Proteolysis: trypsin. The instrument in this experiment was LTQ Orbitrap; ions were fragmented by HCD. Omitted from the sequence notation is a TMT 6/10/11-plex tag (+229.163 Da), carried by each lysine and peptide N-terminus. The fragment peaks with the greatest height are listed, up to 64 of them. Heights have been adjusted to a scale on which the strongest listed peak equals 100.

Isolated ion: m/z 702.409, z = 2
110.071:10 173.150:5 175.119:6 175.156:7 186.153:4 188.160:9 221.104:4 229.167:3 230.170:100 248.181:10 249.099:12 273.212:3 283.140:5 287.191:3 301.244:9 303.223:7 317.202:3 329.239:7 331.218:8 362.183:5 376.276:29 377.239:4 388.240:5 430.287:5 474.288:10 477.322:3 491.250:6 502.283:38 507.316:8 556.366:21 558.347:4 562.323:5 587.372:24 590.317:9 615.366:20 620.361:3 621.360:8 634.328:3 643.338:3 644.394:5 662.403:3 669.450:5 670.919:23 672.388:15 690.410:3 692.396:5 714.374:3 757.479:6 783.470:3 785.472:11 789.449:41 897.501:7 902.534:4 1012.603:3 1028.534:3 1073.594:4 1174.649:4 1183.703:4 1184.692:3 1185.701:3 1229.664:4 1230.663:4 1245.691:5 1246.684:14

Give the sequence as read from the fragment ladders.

The neutral mass of the precursor (m/z 702.409, 2+) is 1402.803 Da.

The y-ion series, read from the C-terminus, with a start of 19.018 (water plus a proton):
y1 376.276: +357.258 = K(+229.16)
y2 507.316: +131.040 = M
y3 621.360: +114.044 = N
y4 692.396: +71.036 = A
y5 789.449: +97.053 = P
y6 902.534: +113.085 = L/I
y8 1073.594: +171.060 = maybe G + N; order not shown
Intact peptide (MH+) less the final y ion: 330.22 = T with the terminal +229.16

b ions, from the N-terminus, starting at a proton (1.007):
b1 331.218: +330.211 = T with the terminal +229.16
b2 388.240: +57.022 = G
b3 502.283: +114.043 = N
b4 615.366: +113.083 = L/I
b? 897.501: +282.135 = a gap of unknown composition
b? 1028.534: +131.033 = M
Last b ion to MH+ minus water: 357.27 = K(+229.16)

Result: TGNLPANMK, 1402.801 Da (calculated). The masses do not tell L from I, so that choice is not read from the ladders.

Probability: 0.99
Peak assignments: y1 (376.276), y2 (507.316), y3 (621.360), y4 (692.396), y5 (789.449), y6 (902.534), y8 (1073.594), b1 (331.218), b2 (388.240), b3 (502.283), b4 (615.366), b7 (897.501), b8 (1028.534), a1 (303.223), a3 (474.288), a4 (587.372), PAN internal (283.140), whole tag (230.170)